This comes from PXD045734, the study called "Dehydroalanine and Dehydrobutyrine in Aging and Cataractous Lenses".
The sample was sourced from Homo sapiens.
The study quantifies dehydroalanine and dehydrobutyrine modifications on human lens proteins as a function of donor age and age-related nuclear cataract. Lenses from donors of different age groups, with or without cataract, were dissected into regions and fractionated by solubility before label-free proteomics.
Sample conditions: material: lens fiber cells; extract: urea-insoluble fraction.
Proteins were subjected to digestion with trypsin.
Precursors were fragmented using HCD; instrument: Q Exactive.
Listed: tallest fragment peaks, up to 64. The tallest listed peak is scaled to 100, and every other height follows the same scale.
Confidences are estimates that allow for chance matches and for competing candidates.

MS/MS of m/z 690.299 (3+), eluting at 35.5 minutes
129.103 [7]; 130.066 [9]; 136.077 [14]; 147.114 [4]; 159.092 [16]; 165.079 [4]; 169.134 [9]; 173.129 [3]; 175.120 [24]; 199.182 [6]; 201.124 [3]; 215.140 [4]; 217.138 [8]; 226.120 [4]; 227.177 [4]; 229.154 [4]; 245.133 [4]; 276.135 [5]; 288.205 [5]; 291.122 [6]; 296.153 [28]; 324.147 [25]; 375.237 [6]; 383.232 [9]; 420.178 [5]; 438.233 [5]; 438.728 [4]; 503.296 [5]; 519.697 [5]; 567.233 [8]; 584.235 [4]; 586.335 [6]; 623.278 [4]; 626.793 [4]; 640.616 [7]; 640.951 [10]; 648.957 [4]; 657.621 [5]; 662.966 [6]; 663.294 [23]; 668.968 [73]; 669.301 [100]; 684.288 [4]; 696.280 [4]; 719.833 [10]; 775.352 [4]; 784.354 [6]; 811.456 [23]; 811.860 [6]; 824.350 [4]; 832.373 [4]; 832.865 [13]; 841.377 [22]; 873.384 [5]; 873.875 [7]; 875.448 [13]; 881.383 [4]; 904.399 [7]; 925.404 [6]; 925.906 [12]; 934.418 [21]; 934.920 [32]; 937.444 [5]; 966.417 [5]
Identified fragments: nothing assigned
Best candidate: unidentified